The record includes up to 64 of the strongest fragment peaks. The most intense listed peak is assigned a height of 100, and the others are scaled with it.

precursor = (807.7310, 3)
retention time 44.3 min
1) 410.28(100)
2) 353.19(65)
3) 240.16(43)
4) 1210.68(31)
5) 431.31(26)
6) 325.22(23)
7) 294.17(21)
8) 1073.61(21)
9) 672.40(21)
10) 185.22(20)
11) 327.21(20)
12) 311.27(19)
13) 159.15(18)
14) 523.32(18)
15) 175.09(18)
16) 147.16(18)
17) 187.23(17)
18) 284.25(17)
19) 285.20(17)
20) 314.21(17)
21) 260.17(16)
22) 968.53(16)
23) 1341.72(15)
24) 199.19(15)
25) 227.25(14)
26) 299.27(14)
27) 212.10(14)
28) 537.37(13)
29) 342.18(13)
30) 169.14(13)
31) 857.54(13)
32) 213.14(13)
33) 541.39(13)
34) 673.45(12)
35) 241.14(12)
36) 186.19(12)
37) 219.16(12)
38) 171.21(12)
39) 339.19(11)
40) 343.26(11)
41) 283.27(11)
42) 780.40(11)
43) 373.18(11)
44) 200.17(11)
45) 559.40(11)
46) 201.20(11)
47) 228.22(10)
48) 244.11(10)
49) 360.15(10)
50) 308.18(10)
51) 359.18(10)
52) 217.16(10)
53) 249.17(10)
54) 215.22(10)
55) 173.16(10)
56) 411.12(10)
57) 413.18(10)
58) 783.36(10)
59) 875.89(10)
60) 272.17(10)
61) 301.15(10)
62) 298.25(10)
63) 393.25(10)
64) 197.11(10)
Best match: (-17.03)-QQLGLMQGQLMHSEGQLQHFK [99%]
Modified residues: cyclisation to pyroglutamate on the N-terminus
Molecular formula: C105H165N31O31S2
Mass error: -0.7 ppm
Share of listed intensity explained: 46%
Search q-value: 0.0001
Protein match: Kinectin isoform X1 (LOC409414, A0A7M7L2R2)
Protein positions: 497-517
Measured neutral mass: 2420.171 Da
Annotation: {"y1": 147.16, "y2": 294.17, "y3": 431.31, "y4": 559.40, "y5": 672.40, "y7": 857.54, "y9": 1073.61, "y9++": 537.37, "y10": 1210.68, "y11": 1341.72, "b2": 240.16, "b3": 353.19, "b4": 410.28, "b5": 523.32, "y8-H2O": 968.53, "b4-NH3": 393.25, "a2": 212.10, "a3": 325.22, "b4 M+1": 411.12}

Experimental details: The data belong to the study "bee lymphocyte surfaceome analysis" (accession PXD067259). Origin (species): Apis mellifera. The study maps the cell surface proteome (surfaceome) of honey bee hemocytes to catalogue proteins that mediate immune cell interactions. Hemocytes were shaved with trypsin to release surface peptides, which were analysed by shotgun proteomics alongside transcriptomics. Recorded for this sample: material: hemocytes; extract: cell-surface tryptic shaving peptides. Digestion protease: trypsin. Instrument: Orbitrap Exploris 240 (fragmentation by HCD). Low-resolution MS/MS; allow 0.5 m/z on fragment masses.